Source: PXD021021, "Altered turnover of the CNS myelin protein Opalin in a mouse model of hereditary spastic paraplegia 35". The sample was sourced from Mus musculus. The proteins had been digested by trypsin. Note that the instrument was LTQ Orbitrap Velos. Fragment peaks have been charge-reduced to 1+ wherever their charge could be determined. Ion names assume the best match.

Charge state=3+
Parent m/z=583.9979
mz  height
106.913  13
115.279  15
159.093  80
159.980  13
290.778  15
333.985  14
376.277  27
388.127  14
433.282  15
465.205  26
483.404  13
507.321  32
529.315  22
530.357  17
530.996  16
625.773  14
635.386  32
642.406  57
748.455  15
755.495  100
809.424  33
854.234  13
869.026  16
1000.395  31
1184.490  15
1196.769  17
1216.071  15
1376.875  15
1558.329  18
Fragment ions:
376.28	y1
507.32	y2
635.39	y3
809.42	y4
529.32	b3
642.41	b4
755.50	b5
159.09	imm(W)
Proposed sequence: (+229.16)-DALLLWC(+71.04)QMK(+229.16) (99%)
Mods: a TMT 6/10/11-plex tag on the N-terminus, propionamide on C7 and a TMT 6/10/11-plex tag on K10 | Intensity explained: 53% | Measured neutral mass: 1748.972 Da